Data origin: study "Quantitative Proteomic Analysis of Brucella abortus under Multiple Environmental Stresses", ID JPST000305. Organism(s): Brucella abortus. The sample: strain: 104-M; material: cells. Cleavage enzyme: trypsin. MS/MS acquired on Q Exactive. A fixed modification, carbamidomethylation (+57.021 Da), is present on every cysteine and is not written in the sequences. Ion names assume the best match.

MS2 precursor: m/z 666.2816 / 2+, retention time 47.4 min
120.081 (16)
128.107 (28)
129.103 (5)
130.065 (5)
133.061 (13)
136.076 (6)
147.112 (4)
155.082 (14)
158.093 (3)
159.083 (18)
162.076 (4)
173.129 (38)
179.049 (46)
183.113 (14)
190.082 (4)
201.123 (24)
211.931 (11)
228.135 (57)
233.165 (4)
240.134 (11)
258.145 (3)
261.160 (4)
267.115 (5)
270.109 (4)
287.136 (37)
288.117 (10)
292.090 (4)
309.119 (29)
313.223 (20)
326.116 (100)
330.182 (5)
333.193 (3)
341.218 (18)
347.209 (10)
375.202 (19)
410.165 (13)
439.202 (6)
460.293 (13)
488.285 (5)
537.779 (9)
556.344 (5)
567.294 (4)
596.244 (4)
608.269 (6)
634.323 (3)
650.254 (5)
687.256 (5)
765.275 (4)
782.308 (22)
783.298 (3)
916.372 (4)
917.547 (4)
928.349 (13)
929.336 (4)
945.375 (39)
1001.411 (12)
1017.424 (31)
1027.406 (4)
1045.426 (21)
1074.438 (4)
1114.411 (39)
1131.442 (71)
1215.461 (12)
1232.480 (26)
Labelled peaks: 133.061 y1 +N, 190.082 y2 +G, 287.136 y3 +P, 782.308 y7, 945.375 y8 +Y, 1131.442 y10 +GE, 1232.480 y11 +T, 201.123 b2 +VT, 258.145 b3 +G, 687.256 b6 +EYD(+21.98), 1045.426 b9 +AWT, 270.109 y3-NH3, 765.275 y7-NH3, 928.349 y8-NH3, 1114.411 y10-NH3, 1215.461 y11-NH3, 183.113 b2-H2O, 240.134 b3-H2O, 1027.406 b9-H2O, 173.129 a2, 1017.424 a9, 155.082 internal PG, 288.117 internal TGE, 136.076 imm(Y)
Peptide: VTGEYDAWTPGN + a sodium ion in place of a proton (+21.982 Da) (site open) (confidence 0.90)
Source protein: NADH:ubiquinone oxidoreductase 17.2 kD subunit (BAB1_0920, Q2YNP7)
Position in protein: 125-136
Taxon: Brucella abortus
Observed mass: 1330.549 Da